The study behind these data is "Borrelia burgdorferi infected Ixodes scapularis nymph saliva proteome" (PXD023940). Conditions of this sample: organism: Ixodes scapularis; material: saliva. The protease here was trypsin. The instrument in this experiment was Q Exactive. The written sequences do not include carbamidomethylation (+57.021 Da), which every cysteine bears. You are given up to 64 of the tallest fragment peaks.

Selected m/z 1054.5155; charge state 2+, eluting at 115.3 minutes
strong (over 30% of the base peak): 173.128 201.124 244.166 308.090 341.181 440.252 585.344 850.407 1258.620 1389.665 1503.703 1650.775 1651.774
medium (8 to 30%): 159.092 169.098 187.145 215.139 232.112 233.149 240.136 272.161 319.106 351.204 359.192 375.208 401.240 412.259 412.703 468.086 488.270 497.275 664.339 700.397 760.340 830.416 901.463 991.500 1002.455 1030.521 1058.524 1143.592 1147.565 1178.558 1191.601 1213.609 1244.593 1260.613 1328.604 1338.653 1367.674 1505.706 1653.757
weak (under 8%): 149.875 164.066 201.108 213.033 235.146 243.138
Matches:
- SIASVFNMDLEAMNPIMPK (almost certain)
Calculated monoisotopic mass: 2107.0152 Da | Precursor mass error: +0.6 ppm | Explained intensity: 57% | Bonds covered: 13 of 18 | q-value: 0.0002 | Protein match: Putative vitellogenin-1 (A0A4D5RGV6) | Residues the ladder does not order: S1-I2, A12-N14, P15-I16, P18-K19
What each peak is: 173.128: a2 | 201.124: b2 | 244.166: y2 | 272.161: b3 | 341.181: b4-H2O | 359.192: b4 | 375.208: y3 | 440.252: b5-H2O | 585.344: y5 | 850.407: b8 | 901.463: y8 | 1030.521: y9 | 1143.592: y10 | 1258.620: y11 | 1389.665: y12 | 1503.703: y13 | 1650.775: y14 | 1651.774: y14 13C